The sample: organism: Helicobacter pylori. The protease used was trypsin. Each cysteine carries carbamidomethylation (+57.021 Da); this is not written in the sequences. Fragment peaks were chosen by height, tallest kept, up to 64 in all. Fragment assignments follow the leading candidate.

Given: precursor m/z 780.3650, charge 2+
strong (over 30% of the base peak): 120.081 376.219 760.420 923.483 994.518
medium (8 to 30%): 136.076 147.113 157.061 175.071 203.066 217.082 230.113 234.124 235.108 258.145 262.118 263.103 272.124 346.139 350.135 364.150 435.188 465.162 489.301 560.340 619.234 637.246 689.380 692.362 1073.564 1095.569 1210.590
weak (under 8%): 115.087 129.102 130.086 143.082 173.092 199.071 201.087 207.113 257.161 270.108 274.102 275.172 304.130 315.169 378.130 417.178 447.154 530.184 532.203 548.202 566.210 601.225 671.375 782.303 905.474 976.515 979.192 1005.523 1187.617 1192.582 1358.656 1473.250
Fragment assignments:
mz,ion
120.081,F immonium
923.483,y8+
760.420,y7+
376.219,y3+
994.518,y9+
203.066,b2+
263.103,internal-DF
1095.569,y10+
560.340,y5+
689.380,y6+
364.150,internal-FDT
489.301,y4+
1210.590,y11+
346.139,internal-FDT-H2O
136.076,Y immonium
175.071,a2+
147.113,y1+
235.108,internal-AY
619.234,b6-H2O+
465.162,b4+
435.188,internal-FDTA
258.145,y2-NH3+
230.113,internal-TQ
217.082,internal-DT
350.135,b3+
272.124,internal-AEA
637.246,b6+
566.210,b5+
275.172,y2+
173.092,internal-TA
129.102,y1-H2O+
257.161,y2-H2O+
548.202,b5-H2O+
201.087,internal-AE
130.086,y1-NH3+
976.515,y9-H2O+
905.474,y8-H2O+
447.154,b4-H2O+
671.375,y6-H2O+
1192.582,y11-H2O+
199.071,internal-DT-H2O
782.303,b7-H2O+
378.130,internal-DFD
207.113,internal-AY-CO
Rank 1: SDFDTAYAEALTQK
Posterior probability: 99%
Formula: C68H102N16O26 | Theoretical neutral mass: 1558.7151 Da | Cleavages seen: 12 of 13 | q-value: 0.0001 | Neutral mass: 1558.715 Da